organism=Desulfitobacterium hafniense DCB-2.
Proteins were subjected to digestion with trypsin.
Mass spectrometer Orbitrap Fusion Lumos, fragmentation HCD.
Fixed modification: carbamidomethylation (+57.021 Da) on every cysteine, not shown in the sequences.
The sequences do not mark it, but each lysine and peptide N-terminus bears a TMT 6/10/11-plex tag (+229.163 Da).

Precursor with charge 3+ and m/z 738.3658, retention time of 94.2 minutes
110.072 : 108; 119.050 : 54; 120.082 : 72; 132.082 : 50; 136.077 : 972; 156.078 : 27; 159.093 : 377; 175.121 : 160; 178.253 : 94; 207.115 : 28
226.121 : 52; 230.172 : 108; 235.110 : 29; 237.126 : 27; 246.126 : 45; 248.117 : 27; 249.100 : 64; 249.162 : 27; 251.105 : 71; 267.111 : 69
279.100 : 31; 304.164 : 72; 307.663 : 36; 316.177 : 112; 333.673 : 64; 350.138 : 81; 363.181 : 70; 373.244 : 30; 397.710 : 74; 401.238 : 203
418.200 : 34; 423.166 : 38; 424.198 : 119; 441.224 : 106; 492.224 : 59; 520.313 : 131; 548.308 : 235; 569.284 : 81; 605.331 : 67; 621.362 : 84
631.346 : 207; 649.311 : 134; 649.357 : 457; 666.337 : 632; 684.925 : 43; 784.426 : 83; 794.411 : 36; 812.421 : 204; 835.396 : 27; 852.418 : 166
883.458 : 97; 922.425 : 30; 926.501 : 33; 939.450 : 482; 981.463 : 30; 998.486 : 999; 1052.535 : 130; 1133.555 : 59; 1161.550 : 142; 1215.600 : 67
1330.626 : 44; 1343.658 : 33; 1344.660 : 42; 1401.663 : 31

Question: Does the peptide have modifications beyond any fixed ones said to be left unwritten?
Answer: Nope.

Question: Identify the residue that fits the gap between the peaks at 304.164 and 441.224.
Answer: The two peaks differ by 137.060; this matches histidine (H), residue mass 137.059.

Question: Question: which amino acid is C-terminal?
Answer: R = arginine.

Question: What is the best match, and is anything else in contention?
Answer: GNFTYADYLSWPQHER
Probability correct: 99%

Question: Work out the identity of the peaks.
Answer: y1 at 175.121, y2 at 304.164, y3 at 441.224, y4 at 569.284, y5 at 666.337, y5++ at 333.673, y6 at 852.418, y7 at 939.450, y8 at 1052.535, y9 at 1215.600, y10 at 1330.626, y11 at 1401.663, b2 at 401.238, b3 at 548.308, b4 at 649.357, b5 at 812.421, b6 at 883.458, b7 at 998.486, b8 at 1161.550, y3-NH3 at 424.198, y5-NH3 at 649.311, y6-NH3 at 835.396, y6-NH3++ at 418.200, y7-NH3 at 922.425, b4-H2O at 631.346, b5-H2O at 794.411, b7-NH3 at 981.463, b10-H2O at 1343.658, a2 at 373.244, a3 at 520.313, a4 at 621.362, a5 at 784.426, a8 at 1133.555, int. YA-CO at 207.115, int. PQ at 226.121, int. YA at 235.110, int. HE-H2O at 249.100, int. DY-CO at 251.105, int. HE at 267.111, int. DY at 279.100, int. YAD at 350.138, int. PQH at 363.181, int. PQHE at 492.224, immonium H at 110.072, immonium F at 120.082, immonium Y at 136.077, immonium W at 159.093, whole tag at 230.172, b10-H2O iso1 at 1344.660

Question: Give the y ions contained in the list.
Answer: y1, y2, y3, y4, y5, y6, y7, y8, y9, y10 and y11.

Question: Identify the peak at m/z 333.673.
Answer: The identity of the m/z 333.673 peak is y5++: the last 5 residues (PQHER), charge 2+.

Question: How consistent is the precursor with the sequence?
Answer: m/z calculated: 738.3586. Resulting error: +9.7 ppm.